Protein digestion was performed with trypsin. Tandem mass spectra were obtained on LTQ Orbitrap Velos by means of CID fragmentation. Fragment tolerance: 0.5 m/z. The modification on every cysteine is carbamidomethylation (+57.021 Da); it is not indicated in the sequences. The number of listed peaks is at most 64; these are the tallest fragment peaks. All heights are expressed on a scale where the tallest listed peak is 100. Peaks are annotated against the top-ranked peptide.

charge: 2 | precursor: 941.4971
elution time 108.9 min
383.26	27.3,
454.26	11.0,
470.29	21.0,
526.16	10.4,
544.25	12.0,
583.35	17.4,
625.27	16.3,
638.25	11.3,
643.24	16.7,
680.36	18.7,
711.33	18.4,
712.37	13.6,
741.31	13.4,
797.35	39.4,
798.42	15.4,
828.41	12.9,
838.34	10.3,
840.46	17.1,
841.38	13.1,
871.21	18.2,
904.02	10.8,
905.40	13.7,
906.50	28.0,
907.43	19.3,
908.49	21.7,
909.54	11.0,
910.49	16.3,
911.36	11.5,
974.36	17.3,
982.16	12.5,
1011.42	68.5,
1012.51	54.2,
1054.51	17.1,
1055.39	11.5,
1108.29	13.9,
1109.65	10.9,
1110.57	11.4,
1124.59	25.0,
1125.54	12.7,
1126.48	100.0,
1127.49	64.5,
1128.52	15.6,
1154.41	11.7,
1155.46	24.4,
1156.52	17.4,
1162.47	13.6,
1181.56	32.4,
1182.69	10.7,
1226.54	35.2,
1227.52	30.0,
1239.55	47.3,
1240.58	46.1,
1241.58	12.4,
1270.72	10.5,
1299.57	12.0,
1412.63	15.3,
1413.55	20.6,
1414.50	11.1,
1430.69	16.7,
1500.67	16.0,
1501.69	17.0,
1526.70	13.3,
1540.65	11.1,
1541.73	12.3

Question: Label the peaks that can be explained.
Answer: 383.26 y3; 470.29 y4; 526.16 b5-H2O; 544.25 b5; 583.35 y5; 625.27 b6-H2O; 643.24 b6; 711.33 y6; 840.46 y7; 871.21 b8; 910.49 b9-H2O; 911.36 b9-H2O isotope; 1011.42 y9; 1012.51 y9 isotope; 1126.48 y10; 1127.49 y10 isotope; 1154.41 b11-NH3; 1239.55 y11; 1240.58 y11 isotope; 1299.57 b12; 1412.63 b13; 1540.65 y14; 1541.73 y14 isotope

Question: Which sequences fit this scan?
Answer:
  EIVSDVIDGNEQLSVVR[Label:13C(6)15N(4)] | high, 99%

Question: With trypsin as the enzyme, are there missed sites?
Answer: Zero.

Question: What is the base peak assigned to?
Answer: The ion at m/z 1126.48 is y10, corresponding to the last 10 residues (DGNEQLSVVR), charge 1+.

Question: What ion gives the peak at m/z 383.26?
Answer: The ion y3 gives the peak at m/z 383.26; it corresponds to the last 3 residues (VVR), charge 1+.